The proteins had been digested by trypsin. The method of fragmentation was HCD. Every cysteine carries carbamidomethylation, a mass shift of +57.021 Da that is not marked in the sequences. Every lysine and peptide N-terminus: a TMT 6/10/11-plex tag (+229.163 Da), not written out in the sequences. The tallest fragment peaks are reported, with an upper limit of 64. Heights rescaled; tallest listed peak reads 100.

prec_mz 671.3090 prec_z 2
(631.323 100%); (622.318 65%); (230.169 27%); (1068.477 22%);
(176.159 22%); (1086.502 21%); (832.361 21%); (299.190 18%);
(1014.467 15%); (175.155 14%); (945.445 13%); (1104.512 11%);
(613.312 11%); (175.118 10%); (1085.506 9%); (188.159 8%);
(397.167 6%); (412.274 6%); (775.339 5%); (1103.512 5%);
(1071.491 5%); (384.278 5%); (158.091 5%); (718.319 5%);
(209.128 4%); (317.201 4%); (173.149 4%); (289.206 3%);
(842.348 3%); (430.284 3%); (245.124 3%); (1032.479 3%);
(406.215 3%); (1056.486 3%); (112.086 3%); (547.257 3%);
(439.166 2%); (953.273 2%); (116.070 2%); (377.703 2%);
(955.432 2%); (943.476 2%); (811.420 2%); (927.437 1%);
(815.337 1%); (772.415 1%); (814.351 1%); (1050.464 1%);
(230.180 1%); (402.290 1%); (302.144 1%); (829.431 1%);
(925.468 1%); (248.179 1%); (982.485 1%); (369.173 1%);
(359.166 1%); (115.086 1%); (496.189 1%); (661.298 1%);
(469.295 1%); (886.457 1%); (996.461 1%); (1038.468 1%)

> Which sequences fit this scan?
1. S(+79.97)LGGGGGGGGGGSR: 99%

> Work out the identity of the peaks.
- 175.118: y1
- 547.257: y7
- 661.298: y9
- 718.319: y10
- 775.339: y11
- 832.361: y12
- 945.445: y13
- 397.167: b1
- 158.091: y1-NH3
- 245.124: y2-NH3
- 302.144: y3-NH3
- 359.166: y4-NH3
- 814.351: y12-H2O
- 815.337: y12-NH3
- 927.437: y13-H2O
- 412.274: b2-H3PO4
- 469.295: b3-H3PO4
- 811.420: b9-H3PO4
- 925.468: b11-H3PO4
- 982.485: b12-H3PO4
- 369.173: a1
- 622.318: precursor-H3PO4^2
- 112.086: immonium R-NH3
- 230.169: tag ion

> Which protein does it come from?
Uncharacterized protein (CHLRE_15g640000v5, A0A2K3CWN0), residues 703 to 716.

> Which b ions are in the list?
b1.